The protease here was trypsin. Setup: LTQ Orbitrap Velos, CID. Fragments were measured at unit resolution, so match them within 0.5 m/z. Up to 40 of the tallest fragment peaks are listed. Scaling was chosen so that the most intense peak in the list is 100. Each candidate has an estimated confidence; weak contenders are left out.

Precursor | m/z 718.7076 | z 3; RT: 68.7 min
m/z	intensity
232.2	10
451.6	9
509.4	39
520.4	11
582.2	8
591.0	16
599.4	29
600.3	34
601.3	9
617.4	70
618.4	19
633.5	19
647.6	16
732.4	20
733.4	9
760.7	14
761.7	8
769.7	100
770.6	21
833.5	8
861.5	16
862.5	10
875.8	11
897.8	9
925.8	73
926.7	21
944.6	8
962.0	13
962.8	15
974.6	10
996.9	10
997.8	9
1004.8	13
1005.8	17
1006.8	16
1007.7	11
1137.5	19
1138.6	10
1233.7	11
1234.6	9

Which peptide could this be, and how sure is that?
1. [iTRAQ8plex]-TNIIRDYLEDQQEGR | firm, 99%

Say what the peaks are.
- 232.2: y2
- 509.4: b6(2+)
- 520.4: b2
- 591.0: b7(2+)
- 599.4: y5-18
- 600.3: y5-17
- 601.3: y5-17 13C
- 617.4: y5
- 618.4: y5 13C
- 633.5: b3
- 647.6: b8(2+)
- 732.4: y6
- 733.4: y6 13C
- 760.7: b10-18(2+)
- 769.7: b10(2+)
- 833.5: b11(2+)
- 861.5: y7
- 862.5: y7 13C
- 897.8: b12(2+)
- 962.0: b13(2+)
- 974.6: y8
- 1137.5: y9
- 1138.6: y9 13C

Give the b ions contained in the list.
b2, b3, b6, b7, b8, b10, b11, b12 and b13.